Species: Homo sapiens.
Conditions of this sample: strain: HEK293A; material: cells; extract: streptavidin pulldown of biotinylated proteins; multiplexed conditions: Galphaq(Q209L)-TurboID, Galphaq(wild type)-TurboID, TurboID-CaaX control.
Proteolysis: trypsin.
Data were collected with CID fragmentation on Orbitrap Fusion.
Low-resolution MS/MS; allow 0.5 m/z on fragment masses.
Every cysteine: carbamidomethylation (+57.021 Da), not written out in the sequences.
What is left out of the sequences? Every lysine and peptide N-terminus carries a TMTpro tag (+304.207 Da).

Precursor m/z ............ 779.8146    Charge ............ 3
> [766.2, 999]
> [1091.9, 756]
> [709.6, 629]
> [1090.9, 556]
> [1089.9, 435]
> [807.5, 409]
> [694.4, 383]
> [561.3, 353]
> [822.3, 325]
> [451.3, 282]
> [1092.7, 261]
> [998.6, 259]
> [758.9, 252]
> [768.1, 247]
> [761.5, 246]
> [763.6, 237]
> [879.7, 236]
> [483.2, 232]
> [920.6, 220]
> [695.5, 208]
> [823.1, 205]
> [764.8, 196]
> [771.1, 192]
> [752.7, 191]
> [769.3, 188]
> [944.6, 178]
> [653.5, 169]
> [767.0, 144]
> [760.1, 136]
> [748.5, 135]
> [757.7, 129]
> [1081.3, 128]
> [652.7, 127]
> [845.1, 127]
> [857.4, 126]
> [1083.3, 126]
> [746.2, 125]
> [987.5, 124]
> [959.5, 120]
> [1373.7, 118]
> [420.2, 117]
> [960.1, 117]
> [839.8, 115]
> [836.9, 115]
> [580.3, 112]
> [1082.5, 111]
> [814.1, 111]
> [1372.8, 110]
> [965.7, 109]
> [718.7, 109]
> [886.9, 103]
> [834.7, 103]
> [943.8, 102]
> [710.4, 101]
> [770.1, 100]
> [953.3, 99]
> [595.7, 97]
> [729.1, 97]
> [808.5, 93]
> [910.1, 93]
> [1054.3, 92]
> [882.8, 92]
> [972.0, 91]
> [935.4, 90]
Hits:
1) DLKPQNLLINEK (prob. 99%)
Mods: only the fixed ones
Theoretical neutral mass: 2336.4249 Da
Mass error: -1.3 ppm
Share of listed intensity explained: 34%
Cleavages seen: 7 of 11
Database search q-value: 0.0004
Species: Homo sapiens
Observed mass: 2336.422 Da
Stretches of unproven order: L2-K3, P4-L7
Fragment assignments:
451.3: y1+
580.3: y2+
694.4: y3+
807.5: y4+
920.6: y5+
1372.8: y9+
959.5: y11++
420.2: b1+
965.7: b3+
709.6: b7++
766.2: b8++
822.3: b9++
879.7: b10++
695.5: y3+ isotope
808.5: y4+ isotope
1373.7: y9+ isotope